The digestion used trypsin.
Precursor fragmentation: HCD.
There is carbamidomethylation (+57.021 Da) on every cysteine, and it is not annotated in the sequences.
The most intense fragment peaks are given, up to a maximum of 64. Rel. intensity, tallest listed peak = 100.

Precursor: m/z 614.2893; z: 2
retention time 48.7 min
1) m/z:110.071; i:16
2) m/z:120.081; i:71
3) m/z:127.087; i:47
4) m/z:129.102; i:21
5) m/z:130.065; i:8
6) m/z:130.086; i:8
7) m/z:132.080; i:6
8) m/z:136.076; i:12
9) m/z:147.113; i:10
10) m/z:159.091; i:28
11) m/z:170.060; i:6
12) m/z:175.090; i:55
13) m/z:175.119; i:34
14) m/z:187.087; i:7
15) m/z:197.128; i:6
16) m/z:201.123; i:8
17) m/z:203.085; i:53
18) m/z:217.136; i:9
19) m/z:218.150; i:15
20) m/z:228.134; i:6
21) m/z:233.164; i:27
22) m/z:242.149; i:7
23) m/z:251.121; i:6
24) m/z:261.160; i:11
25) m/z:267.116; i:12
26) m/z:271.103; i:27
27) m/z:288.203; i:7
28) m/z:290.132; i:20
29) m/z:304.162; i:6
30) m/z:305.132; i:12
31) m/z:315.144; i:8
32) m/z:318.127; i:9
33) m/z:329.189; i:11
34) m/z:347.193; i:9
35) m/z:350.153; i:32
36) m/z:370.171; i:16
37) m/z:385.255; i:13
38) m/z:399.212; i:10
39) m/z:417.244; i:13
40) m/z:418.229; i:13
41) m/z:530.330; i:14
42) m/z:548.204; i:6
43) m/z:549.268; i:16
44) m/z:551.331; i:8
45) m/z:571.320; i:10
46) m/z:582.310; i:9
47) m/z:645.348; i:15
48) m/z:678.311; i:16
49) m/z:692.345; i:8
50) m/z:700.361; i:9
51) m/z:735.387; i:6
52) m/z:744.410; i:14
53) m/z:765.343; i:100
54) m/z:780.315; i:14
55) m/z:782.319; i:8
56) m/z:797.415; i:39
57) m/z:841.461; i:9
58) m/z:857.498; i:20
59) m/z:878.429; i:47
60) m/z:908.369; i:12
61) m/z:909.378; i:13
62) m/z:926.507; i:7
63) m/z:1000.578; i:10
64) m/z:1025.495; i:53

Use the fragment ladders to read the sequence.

The 2+ precursor at m/z 614.2893 corresponds to a neutral mass of 1226.564 Da.

y ladder, starting at 19.018 for water plus a proton, read from the C-terminus:
y1 147.113: +128.095 = K
y2 218.150: +71.037 = A
y3 347.193: +129.043 = E
y4 418.229: +71.036 = A
y5 549.268: +131.039 = M
y6 678.311: +129.043 = E
y7 765.343: +87.032 = S
y8 878.429: +113.086 = L/I
y9 1025.495: +147.066 = F
Whole peptide (MH+) minus the last y ion: 202.08 = possibly A + M, or D + S, or T + T

b-ion ladder, read starting at the N-terminus, from a single proton (1.007):
b2 203.085: +202.078 = possibly A + M, or D + S, or T + T
b3 350.153: +147.068 = F

These singly charged ions give only part of the sequence: <202.078>FLSEMAEAK. L stands for leucine or isoleucine, which have the same mass.

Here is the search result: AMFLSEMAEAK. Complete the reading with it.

AM accounts for the 202.078 gap (calc. 202.078).
The whole peptide comes to 1226.568 Da, against 1226.564 measured.

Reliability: near certain, 99%
Assigned peaks: Imm-F 120.081 | y1-H2O 129.102 | y1-NH3 130.086 | y1 147.113 | a2 175.090 | y2-NH3 201.123 | b2 203.085 | y2 218.150 | int(FL-CO) 233.164 | int(FL) 261.160 | y3 347.193 | b3 350.153 | y4 418.229 | y5 549.268 | y6 678.311 | y7 765.343 | y8 878.429 | y9 1025.495